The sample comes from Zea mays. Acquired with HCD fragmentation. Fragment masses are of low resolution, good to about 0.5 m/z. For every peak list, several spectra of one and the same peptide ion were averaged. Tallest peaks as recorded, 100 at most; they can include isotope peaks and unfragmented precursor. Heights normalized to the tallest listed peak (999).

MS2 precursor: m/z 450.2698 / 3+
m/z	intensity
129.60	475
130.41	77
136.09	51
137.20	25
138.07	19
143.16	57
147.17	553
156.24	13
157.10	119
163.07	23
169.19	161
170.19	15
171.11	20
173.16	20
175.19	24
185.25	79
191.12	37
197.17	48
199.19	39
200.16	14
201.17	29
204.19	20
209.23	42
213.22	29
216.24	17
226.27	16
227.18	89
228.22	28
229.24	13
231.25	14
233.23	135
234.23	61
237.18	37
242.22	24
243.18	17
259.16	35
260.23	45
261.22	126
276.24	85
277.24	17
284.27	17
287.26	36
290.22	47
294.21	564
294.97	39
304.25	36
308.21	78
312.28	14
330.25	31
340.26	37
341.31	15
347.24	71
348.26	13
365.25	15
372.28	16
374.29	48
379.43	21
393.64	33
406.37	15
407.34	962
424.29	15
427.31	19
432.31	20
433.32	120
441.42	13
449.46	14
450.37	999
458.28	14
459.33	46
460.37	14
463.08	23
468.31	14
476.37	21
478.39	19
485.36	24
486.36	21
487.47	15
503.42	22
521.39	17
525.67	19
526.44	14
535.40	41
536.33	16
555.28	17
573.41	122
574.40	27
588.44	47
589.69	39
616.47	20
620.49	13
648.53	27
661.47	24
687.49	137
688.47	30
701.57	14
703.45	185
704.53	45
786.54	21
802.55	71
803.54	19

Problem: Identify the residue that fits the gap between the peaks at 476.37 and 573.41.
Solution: The spacing of 97.04 matches proline (P), whose residue mass is 97.05.

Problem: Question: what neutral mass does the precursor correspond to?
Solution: The neutral mass is 1347.788 Da, from (m/z − 1.00728) × 3.

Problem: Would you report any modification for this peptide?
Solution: Nope.

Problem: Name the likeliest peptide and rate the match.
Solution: GLHVQLKPEISK
Posterior probability: 99%
Not ruled out: none in contention

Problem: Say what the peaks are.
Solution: {"147.17": "y1 +K", "347.24": "y3 +IS", "476.37": "y4 +E", "573.41": "y5 +P", "171.11": "b2 +GL", "308.21": "b3 +H", "407.34": "b4 +V", "535.40": "b5 +Q", "648.53": "b6 +L", "330.25": "y3-NH3", "459.33": "y4-NH3", "290.22": "b3-H2O", "143.16": "a2", "460.37": "y4-NH3 iso1", "536.33": "b5 iso1", "574.40": "y5 iso1"}

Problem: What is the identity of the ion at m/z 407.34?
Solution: m/z 407.34, ion b4, the first 4 residues (GLHV), charge 1+.

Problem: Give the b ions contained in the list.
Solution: b2, b3, b4, b5 and b6.